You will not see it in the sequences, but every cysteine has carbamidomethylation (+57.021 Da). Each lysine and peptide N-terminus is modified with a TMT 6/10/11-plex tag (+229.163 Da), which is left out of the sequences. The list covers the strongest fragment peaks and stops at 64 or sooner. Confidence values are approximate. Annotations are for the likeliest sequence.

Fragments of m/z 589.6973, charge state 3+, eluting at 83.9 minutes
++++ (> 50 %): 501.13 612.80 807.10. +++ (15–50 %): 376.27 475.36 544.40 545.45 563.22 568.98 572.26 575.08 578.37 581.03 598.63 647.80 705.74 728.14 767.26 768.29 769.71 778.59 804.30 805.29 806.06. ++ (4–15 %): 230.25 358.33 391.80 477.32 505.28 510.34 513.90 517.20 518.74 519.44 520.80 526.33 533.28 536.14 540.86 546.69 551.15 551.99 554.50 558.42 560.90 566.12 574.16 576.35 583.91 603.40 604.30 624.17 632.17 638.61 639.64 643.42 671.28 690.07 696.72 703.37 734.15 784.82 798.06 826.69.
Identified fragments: {"376.27": "y1", "544.40": "y3", "643.42": "y4", "501.13": "y5 2+", "558.42": "y6 2+", "632.17": "y7 2+", "705.74": "y8 2+", "505.28": "b2", "767.26": "b4", "563.22": "b5 2+", "612.80": "b6 2+", "526.33": "y3-H2O", "477.32": "a2", "696.72": "b8 2+ or y8-H2O 2+", "545.45": "y3 iso1", "768.29": "b4 iso1"}
Candidates:
#1 QFFDKVPAK 99%
Modified residues: only the fixed ones
Molecular formula: C76[13C]12H138N15[15N]3O19
Backbone bonds with an ion: 7 of 8
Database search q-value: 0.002
Neutral mass: 1766.070 Da
Order not fixed by the main ion series: P7-A8

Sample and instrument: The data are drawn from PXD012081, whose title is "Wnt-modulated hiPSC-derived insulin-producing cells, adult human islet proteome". Sample: Homo sapiens. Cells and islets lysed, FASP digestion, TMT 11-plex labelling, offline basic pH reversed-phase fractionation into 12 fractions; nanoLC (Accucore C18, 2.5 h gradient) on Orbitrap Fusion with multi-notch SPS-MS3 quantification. Sample conditions: run type: fraction series; material: hiPSC-derived pancreatic endocrine cells and adult pancreatic islets (mixed in TMT pool); extract: basic pH reversed-phase peptide fraction. Proteins were proteolysed with trypsin. These are CID spectra acquired on Orbitrap Fusion. Fragment m/z values are accurate only to about 0.5.